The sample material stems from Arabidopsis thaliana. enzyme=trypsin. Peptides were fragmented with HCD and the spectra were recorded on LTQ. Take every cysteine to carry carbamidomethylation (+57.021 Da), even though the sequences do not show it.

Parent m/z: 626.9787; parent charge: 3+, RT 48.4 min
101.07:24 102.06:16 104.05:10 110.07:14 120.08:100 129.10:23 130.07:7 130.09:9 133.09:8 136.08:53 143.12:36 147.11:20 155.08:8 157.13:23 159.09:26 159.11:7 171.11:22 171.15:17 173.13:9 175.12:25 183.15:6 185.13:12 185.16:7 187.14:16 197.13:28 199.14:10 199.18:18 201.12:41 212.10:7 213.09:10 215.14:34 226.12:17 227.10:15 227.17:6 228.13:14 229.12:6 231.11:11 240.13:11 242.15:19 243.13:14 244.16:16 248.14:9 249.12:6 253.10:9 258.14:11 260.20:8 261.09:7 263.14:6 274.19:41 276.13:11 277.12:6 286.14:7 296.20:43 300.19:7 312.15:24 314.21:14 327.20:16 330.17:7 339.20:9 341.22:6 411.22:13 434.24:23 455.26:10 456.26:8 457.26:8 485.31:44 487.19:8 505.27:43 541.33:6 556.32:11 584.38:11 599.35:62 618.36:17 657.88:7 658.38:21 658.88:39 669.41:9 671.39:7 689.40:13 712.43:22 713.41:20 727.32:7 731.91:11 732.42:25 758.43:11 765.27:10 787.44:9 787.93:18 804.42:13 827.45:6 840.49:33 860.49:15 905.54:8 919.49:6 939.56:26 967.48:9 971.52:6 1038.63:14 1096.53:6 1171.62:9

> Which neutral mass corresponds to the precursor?
1877.914 Da, where the mass equals 3 times (m/z − 1.00728).

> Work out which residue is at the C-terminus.
Lysine (K).

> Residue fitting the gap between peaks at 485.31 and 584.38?
With a residue mass of 99.07, valine (V) matches the gap of 99.07.

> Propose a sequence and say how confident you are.
AVGEDGNTFQFEVPQIK [99%]

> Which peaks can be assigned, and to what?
{"imm Q": 101.07, "imm E": 102.06, "imm F": 120.08, "y1-H2O": 129.10, "y1-NH3": 130.09, "a2": 143.12, "y1": 147.11, "b2": 171.11, "b3": 228.13, "y2": 260.20, "y4": 485.31, "y5": 584.38, "y6": 713.41, "y7": 860.49, "y8-NH3": 971.52}
Likely interfering peptide: ITVVQIPIDVR [z=2] - y1 175.12, b2 215.14, y2 274.19, b3 314.21, b5 541.33, y5 599.35, y6 712.43, y7 840.49, y8 939.56, y9 1038.63